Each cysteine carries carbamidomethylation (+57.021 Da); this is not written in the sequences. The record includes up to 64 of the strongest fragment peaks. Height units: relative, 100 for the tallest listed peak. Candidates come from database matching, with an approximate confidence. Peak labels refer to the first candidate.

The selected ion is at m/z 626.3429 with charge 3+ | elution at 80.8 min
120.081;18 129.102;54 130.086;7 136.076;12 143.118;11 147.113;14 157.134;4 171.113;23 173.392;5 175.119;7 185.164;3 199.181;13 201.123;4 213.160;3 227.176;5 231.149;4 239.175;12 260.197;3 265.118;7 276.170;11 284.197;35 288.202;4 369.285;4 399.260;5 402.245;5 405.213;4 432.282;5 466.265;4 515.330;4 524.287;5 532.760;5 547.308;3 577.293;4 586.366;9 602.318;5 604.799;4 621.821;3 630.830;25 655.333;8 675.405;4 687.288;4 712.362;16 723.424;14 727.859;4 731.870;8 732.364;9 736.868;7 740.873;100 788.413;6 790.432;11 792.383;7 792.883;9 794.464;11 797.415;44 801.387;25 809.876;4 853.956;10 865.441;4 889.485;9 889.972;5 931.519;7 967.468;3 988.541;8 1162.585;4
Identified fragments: 175.119 y1, 288.202 y2, 402.245 y3, 515.330 y4, 586.366 y5, 723.424 y6, 794.464 y7, 931.519 y8, 466.265 y8++, 988.541 y9, 602.318 y11++, 630.830 y12++, 712.362 y13++, 740.873 y14++, 797.415 y15++, 853.956 y16++, 171.113 b2, 284.197 b3, 621.821 y12-H2O++, 731.870 y14-H2O++, 732.364 y14-NH3++, 788.413 y15-H2O++, 143.118 a2, 199.181 IL-CO internal, 227.176 IL internal, 136.076 imm(Y)
Candidate sequences:
* VAILGYGSQGHAHALNLR (prob. 70%)
* VAIIGYGSQGHAHALNLR (prob. 25%)
Measured neutral mass: 1876.007 Da

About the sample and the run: Recorded for this sample: organism: human gut microbiota; material: fecal microbes (stool). Digestion protease: trypsin. Acquisition details: instrument Orbitrap Fusion, fragmentation HCD.